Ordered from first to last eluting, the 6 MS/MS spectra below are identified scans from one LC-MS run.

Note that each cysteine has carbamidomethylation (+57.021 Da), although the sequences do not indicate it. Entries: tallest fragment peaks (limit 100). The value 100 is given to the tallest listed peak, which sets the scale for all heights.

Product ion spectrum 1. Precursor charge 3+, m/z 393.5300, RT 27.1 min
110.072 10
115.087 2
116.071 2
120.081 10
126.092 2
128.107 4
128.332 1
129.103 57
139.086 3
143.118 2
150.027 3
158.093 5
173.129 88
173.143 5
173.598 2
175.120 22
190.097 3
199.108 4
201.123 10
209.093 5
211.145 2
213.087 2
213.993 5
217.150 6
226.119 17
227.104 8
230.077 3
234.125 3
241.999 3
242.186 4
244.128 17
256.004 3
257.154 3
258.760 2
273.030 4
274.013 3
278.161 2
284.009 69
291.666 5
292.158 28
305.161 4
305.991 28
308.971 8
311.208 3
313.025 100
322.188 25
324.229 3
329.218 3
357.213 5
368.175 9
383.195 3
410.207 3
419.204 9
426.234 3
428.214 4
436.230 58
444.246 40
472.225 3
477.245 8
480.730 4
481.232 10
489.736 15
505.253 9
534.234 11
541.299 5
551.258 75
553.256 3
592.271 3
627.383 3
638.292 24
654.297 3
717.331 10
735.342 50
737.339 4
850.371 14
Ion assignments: [(175.120, "y_1 +R"), (322.188, "y_2 +F"), (436.230, "y_3 +N"), (551.258, "y_4 +N[+0.9840]"), (638.292, "y_5 +S"), (735.342, "y_6 +P"), (368.175, "y_6^2"), (850.371, "y_7 +D"), (489.736, "y_8^2 +K"), (201.123, "b_2 +SL"), (329.218, "b_3 +K"), (444.246, "b_4 +D"), (541.299, "b_5 +P"), (158.093, "y_1-NH3"), (305.161, "y_2-NH3"), (419.204, "y_3-NH3"), (534.234, "y_4-NH3"), (717.331, "y_6-H2O"), (480.730, "y_8-H2O^2"), (311.208, "b_3-H2O"), (426.234, "b_4-H2O"), (173.129, "a_2"), (213.087, "int DP"), (230.077, "int N[+0.9840]N"), (242.186, "int LK"), (244.128, "int KD"), (357.213, "int LKD"), (428.214, "int KDPS"), (120.081, "Imm-F")]
Suggested sequence: SLKDPSN[+0.9840]NFR - 99%

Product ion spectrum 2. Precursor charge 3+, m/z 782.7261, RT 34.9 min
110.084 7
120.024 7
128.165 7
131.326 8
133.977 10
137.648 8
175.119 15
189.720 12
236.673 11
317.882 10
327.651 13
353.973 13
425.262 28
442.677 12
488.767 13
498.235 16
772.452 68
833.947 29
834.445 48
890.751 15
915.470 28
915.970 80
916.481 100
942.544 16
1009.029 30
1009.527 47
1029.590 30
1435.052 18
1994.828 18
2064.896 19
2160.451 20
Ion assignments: [(175.119, "y_1 +R"), (425.262, "y_3 +HI"), (772.452, "y_6 +PLH"), (942.544, "y_8 +GL"), (1029.590, "y_9 +S"), (834.445, "y_15^2"), (915.970, "y_16^2 +Y"), (1009.029, "y_18^2 +SV"), (498.235, "b_6-H2O"), (1009.527, "y_18^2 iso1")]
Suggested sequence: GGSQSVYGVDQ[+0.9840]THSGLPLHHIR - 85%

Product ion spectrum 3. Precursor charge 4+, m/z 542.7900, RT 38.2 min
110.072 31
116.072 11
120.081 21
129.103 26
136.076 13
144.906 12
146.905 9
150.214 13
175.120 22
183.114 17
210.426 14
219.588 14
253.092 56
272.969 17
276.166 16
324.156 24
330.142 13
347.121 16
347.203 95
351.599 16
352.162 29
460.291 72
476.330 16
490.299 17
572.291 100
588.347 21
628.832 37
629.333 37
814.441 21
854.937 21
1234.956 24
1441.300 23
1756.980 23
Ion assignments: [(175.120, "y_1 +R"), (276.166, "y_2 +T"), (347.203, "y_3 +A"), (460.291, "y_4 +L"), (588.347, "y_5 +Q"), (814.441, "y_7 +PE"), (253.092, "b_2 +DH"), (352.162, "b_3 +V"), (572.291, "b_9^2"), (628.832, "b_10^2 +L"), (324.156, "int PPE"), (110.072, "Imm-H"), (136.076, "Imm-Y"), (629.333, "b_10^2 iso1")]
Suggested sequence: DHVYLQLHHLPPEQLATR selected as M+1 - 90%

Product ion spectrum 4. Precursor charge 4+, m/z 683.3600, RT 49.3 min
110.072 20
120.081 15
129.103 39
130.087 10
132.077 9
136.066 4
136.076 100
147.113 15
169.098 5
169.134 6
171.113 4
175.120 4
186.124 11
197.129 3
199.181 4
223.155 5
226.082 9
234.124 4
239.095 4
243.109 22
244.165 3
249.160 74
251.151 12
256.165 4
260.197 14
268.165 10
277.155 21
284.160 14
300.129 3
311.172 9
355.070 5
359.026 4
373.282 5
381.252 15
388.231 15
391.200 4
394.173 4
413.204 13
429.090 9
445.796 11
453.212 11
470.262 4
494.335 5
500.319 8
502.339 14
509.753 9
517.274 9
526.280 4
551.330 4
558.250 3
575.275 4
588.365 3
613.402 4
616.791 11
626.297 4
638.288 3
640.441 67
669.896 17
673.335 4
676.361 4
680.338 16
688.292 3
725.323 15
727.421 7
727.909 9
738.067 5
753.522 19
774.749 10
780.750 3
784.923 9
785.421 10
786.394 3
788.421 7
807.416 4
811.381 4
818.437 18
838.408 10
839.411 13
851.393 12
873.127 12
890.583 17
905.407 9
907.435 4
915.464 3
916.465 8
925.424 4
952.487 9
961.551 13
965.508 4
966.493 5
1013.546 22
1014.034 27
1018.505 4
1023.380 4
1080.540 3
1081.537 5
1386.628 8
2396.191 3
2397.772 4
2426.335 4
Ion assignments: [(147.113, "y_1 +K"), (260.197, "y_2 +L"), (373.282, "y_3 +I"), (640.441, "y_6 +PAV"), (753.522, "y_7 +I"), (890.583, "y_8 +H"), (445.796, "y_8^2"), (502.339, "y_9^2 +I"), (588.365, "y_11^2 +GD"), (669.896, "y_12^2 +Y"), (727.421, "y_13^2 +D"), (784.923, "y_14^2 +D"), (965.508, "y_17^2 +VN[+0.9840]F"), (1014.034, "y_18^2 +P"), (676.361, "y_18^3"), (738.067, "y_20^3 +GK"), (780.750, "y_21^3 +Q"), (873.127, "y_23^3 +YN"), (277.155, "b_2 +LY"), (391.200, "b_3 +N"), (129.103, "y_1-H2O"), (130.087, "y_1-NH3"), (249.160, "a_2"), (169.098, "int PA"), (169.134, "int PV-CO"), (171.113, "int AV"), (186.124, "int GK"), (197.129, "int PV"), (223.155, "int IH-CO"), (243.109, "int NQ"), (251.151, "int IH"), (268.165, "int PAV"), (300.129, "int NQG"), (381.252, "int IPAV"), (494.335, "int PAVIL"), (110.072, "Imm-H"), (120.081, "Imm-F"), (136.076, "Imm-Y"), (785.421, "y_14^2 iso1")]
Suggested sequence: LYNQGKPVN[+0.9840]FDDYGDIHIPAVILK - 85% / LYNQ[+0.9840]GKPVNFDDYGDIHIPAVILK - 10%
Same sequence; the site is what is uncertain.

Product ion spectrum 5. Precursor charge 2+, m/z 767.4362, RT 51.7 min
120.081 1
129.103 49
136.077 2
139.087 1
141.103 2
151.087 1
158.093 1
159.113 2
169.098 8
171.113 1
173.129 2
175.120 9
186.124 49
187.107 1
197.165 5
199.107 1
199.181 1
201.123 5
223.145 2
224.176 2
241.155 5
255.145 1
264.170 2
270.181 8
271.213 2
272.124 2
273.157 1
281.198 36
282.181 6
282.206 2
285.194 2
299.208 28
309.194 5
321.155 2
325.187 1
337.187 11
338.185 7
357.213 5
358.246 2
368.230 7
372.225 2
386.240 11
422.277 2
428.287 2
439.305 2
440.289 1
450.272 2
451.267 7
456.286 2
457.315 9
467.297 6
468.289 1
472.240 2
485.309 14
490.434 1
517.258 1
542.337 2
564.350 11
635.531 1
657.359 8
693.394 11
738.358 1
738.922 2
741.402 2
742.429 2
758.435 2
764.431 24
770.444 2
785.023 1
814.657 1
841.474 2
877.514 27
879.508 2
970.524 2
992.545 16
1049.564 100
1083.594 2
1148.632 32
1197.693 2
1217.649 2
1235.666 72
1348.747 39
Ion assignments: [(175.120, "y_1 +R"), (338.185, "y_2 +Y"), (451.267, "y_3 +L"), (564.350, "y_4 +L"), (693.394, "y_5 +E"), (764.431, "y_6 +A"), (877.514, "y_7 +L"), (992.545, "y_8 +D"), (1049.564, "y_9 +G"), (1148.632, "y_10 +V"), (1235.666, "y_11 +S"), (1348.747, "y_12 +L"), (738.922, "y_13^2 +K"), (186.124, "b_2 +GK"), (299.208, "b_3 +L"), (386.240, "b_4 +S"), (485.309, "b_5 +V"), (542.337, "b_6 +G"), (657.359, "b_7 +D"), (770.444, "b_8 +L"), (841.474, "b_9 +A"), (970.524, "b_10 +E"), (158.093, "y_1-NH3"), (321.155, "y_2-NH3"), (1217.649, "y_11-H2O"), (169.098, "b_2-NH3"), (281.198, "b_3-H2O"), (282.181, "b_3-NH3"), (368.230, "b_4-H2O"), (467.297, "b_5-H2O"), (271.213, "a_3"), (358.246, "a_4"), (457.315, "a_5"), (758.435, "p-H2O^2"), (159.113, "int SV-CO"), (173.129, "int LS-CO"), (187.107, "int SV"), (201.123, "int LS"), (272.124, "int VGD"), (357.213, "int LSVG"), (428.287, "int KLSV"), (136.077, "Imm-Y")]
Suggested sequence: GKLSVGDLAELLYR - 99%

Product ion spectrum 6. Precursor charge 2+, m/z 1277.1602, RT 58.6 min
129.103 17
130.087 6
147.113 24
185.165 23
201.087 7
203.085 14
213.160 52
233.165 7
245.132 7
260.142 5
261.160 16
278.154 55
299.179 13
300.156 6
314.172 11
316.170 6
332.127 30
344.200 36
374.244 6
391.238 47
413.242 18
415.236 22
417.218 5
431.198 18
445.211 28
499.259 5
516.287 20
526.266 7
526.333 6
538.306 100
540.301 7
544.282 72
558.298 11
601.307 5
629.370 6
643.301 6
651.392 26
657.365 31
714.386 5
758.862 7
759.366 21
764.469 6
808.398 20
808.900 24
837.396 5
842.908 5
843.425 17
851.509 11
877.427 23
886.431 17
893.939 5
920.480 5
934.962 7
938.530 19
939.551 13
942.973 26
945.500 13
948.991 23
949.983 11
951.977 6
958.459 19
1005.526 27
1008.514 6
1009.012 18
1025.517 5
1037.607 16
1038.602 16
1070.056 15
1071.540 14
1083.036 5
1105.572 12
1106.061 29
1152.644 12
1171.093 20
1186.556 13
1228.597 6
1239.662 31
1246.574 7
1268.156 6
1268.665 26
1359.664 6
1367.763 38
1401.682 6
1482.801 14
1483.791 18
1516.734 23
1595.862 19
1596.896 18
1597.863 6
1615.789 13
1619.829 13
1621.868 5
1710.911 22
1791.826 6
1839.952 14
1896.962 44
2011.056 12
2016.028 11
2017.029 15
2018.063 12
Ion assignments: [(147.113, "y_1 +K"), (278.154, "y_2 +M"), (391.238, "y_3 +L"), (538.306, "y_4 +F"), (651.392, "y_5 +I"), (764.469, "y_6 +L"), (851.509, "y_7 +S"), (938.530, "y_8 +S"), (1037.607, "y_9 +V"), (1152.644, "y_10 +D"), (1239.662, "y_11 +S"), (1367.763, "y_12 +K"), (1482.801, "y_13 +D"), (1595.862, "y_14 +L"), (1710.911, "y_15 +D"), (1839.952, "y_16 +E"), (920.480, "y_16^2"), (1896.962, "y_17 +G"), (948.991, "y_17^2"), (1005.526, "y_18^2 +I"), (1070.056, "y_19^2 +E"), (1105.572, "y_20^2 +A"), (1171.093, "y_21^2 +M"), (213.160, "b_2 +VL"), (344.200, "b_3 +M"), (415.236, "b_4 +A"), (544.282, "b_5 +E"), (657.365, "b_6 +I"), (714.386, "b_7 +G"), (843.425, "b_8 +E"), (958.459, "b_9 +D"), (1071.540, "b_10 +L"), (1186.556, "b_11 +D"), (1401.682, "b_13 +KS"), (1516.734, "b_14 +D"), (758.862, "b_14^2"), (1615.789, "b_15 +V"), (808.398, "b_15^2"), (951.977, "b_18^2 +SSL"), (2016.028, "b_19 +I"), (1008.514, "b_19^2"), (129.103, "y_1-H2O"), (130.087, "y_1-NH3"), (260.142, "y_2-H2O"), (526.266, "b_5-H2O"), (842.908, "b_16-H2O^2"), (886.431, "b_17-H2O^2"), (942.973, "b_18-H2O^2"), (185.165, "a_2"), (516.287, "a_5"), (629.370, "a_6"), (1268.156, "p-H2O^2"), (1268.665, "p-NH3^2"), (201.087, "int AE"), (203.085, "int MA"), (233.165, "int IF-CO"), (245.132, "int LM"), (261.160, "int IF"), (300.156, "int EIG"), (314.172, "int AEI"), (316.170, "int LMA"), (332.127, "int MAE"), (374.244, "int LIF"), (445.211, "int LMAE"), (808.900, "b_15^2 iso1"), (1038.602, "y_9 iso1"), (2017.029, "b_19 iso1")]
Suggested sequence: VLMAEIGEDLDKSDVSSLIFLMK - 99%

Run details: The material is from Homo sapiens. Proteins were digested with trypsin. Precursor fragmentation: HCD.